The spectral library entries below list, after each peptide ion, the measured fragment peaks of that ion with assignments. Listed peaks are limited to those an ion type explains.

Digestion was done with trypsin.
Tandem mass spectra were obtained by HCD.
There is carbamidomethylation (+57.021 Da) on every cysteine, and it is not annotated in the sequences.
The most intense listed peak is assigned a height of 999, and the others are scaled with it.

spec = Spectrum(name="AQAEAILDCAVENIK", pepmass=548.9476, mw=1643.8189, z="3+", peakList={602.3519: (999, "y5"), 503.2824: (856, "y4"), 673.3887: (800, "y6"), 272.1235: (532, "internal AEA"), 584.3030: (519, "b6"), 200.1031: (490, "b2"), 948.4423: (489, "y8"), 471.2215: (484, "b5"), 833.4198: (464, "y7"), 201.0868: (394, "internal AE"), 374.2391: (354, "y3"), 343.1610: (321, "internal VEN"), 229.1180: (320, "internal LD"), 383.1560: (297, "b4-NH3"), 147.1128: (268, "y1"), 485.2704: (232, "y4-H2O"), 271.1396: (227, "b3"), 385.2072: (215, "internal AEAI"), 183.0765: (207, "b2-NH3"), 456.2445: (203, "internal VENI"), 260.1971: (201, "y2"), 357.2139: (193, "y3-NH3"), 400.1825: (166, "b4"), 347.1001: (165, "internal DCA"), 244.0918: (163, "internal EN"), 1061.5345: (154, "y9"), 276.0654: (145, "internal DC"), 201.1233: (140, "internal LD-CO"), 382.1725: (138, "b4-H2O"), 157.1331: (137, "internal AI-CO"), 567.2835: (133, "b6-NH3"), 232.0748: (128, "internal CA"), 556.3115: (123, "a6"), 185.1283: (116, "internal AI"), 697.3903: (115, "b7")})
How sure: very high

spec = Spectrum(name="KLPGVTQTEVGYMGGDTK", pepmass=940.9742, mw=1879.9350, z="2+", peakList={820.3871: (999, "y16(2+)"), 1386.6080: (351, "y13"), 828.3599: (337, "y8"), 1157.5134: (302, "y11"), 248.1590: (296, "y2"), 1639.7542: (296, "y16"), 477.2283: (159, "y5"), 254.1497: (136, "internal PGV"), 1542.6880: (131, "y15"), 927.4255: (126, "y9"), 155.0810: (107, "internal PG"), 811.8868: (92, "y16-NH3(2+)"), 608.2719: (87, "y6"), 483.2514: (72, "internal PGVTQ")})
How sure: very high

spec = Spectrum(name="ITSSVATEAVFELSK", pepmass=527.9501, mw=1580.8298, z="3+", peakList={623.3389: (999, "y5"), 793.4425: (538, "y7"), 234.1444: (433, "y2"), 722.4094: (406, "y6"), 476.2712: (362, "y4"), 277.1172: (331, "internal FE"), 347.2293: (292, "y3"), 171.1127: (265, "internal VA"), 143.1176: (240, "internal VA-CO"), 187.1439: (228, "a2"), 215.1388: (215, "b2"), 147.1123: (180, "y1"), 376.1862: (155, "internal VFE"), 231.0969: (143, "internal TE"), 201.1231: (140, "internal LS"), 470.2625: (131, "b5-H2O"), 923.4876: (129, "y8 13C"), 922.4791: (122, "y8"), 284.1245: (80, "internal ATE-H2O"), 447.2245: (80, "internal EAVF"), 1076.5688: (79, "y10-H2O"), 197.1281: (78, "b2-H2O"), 488.2733: (75, "b5"), 203.1023: (70, "internal TE-CO"), 302.1342: (63, "internal ATE")})
How sure: very high

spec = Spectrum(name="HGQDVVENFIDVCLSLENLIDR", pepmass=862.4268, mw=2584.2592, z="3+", peakList={959.5125: (999, "y8"), 1026.4641: (544, "b9"), 1232.6292: (527, "y10"), 879.3965: (519, "b8"), 173.1283: (518, "internal LS-CO"), 636.3079: (464, "b6"), 1254.5717: (453, "b11"), 759.3969: (446, "y6"), 1446.7299: (379, "y12"), 1072.5980: (378, "y9"), 872.4800: (355, "y7"), 630.3567: (342, "y5"), 175.1187: (318, "y1"), 537.2393: (286, "b5"), 513.7344: (272, "b9(2+)"), 765.3516: (268, "b7"), 201.1228: (265, "internal LS"), 1354.6444: (248, "b12 13C"), 1353.6357: (234, "b12"), 290.1454: (203, "y2"), 403.2290: (185, "y3"), 1139.5507: (177, "b10"), 244.0914: (143, "internal QD"), 619.2791: (112, "b6-NH3"), 229.1178: (97, "internal VE"), 438.1719: (94, "b4")})
How sure: very high